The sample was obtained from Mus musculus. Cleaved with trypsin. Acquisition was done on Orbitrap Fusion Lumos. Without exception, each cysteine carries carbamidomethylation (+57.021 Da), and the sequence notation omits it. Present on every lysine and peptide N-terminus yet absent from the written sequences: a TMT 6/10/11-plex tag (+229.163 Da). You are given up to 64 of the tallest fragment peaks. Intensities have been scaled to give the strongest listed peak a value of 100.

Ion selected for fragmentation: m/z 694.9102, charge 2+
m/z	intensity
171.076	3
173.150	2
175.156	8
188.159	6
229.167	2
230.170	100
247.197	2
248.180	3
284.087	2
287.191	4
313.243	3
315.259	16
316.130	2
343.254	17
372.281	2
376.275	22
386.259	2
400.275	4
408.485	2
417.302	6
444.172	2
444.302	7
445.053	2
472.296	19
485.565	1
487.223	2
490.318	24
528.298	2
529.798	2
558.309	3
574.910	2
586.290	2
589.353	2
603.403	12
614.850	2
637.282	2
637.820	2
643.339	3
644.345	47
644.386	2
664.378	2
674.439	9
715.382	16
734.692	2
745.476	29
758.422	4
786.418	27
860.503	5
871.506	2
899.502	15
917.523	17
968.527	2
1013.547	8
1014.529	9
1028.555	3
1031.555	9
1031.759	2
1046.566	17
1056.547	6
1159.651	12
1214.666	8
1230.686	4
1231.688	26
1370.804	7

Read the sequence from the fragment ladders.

The neutral mass is 1387.806 Da for the 2+ precursor at m/z 694.9102.

y series, reading in from the C-terminus, initial value water plus a proton (19.018):
y1 376.275: +357.257 = K(+229.16)
y2 490.318: +114.043 = N
y3 603.403: +113.085 = L/I
y4 674.439: +71.036 = A
y5 745.476: +71.037 = A
y6 860.503: +115.027 = D
y7 917.523: +57.020 = G
y8 1046.566: +129.043 = E
Between the last y ion and the whole peptide (MH+): 342.25 = L/I with the terminal +229.16

From the N-terminus, the b series, with one proton (1.007) as its origin:
b1 343.254: +342.247 = L/I with the terminal +229.16
b2 472.296: +129.042 = E
b4 644.345: +172.049 = maybe D + G; order not shown
b5 715.382: +71.037 = A
b6 786.418: +71.036 = A
b7 899.502: +113.084 = L/I
b8 1013.547: +114.045 = N
Remainder from the last b ion to MH+ minus water: 357.26 = K(+229.16)

The matched peptide reads LEGDAALNK and has a calculated mass of 1387.808 Da. The steps do not tell L from I, so the letters chosen there are not shown by the ladders.

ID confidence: 0.99
Ions assigned: 230.170 is intact tag | 315.259 is a1+ | 343.254 is b1+ | 376.275 is y1+ | 444.302 is a2+ | 472.296 is b2+ | 490.318 is y2+ | 603.403 is y3+ | 644.345 is b4+ | 674.439 is y4+ | 715.382 is b5+ | 745.476 is y5+ | 758.422 is a6+ | 786.418 is b6+ | 860.503 is y6+ | 871.506 is a7+ | 899.502 is b7+ | 917.523 is y7+ | 1013.547 is b8+ | 1028.555 is y8-H2O+ | 1046.566 is y8+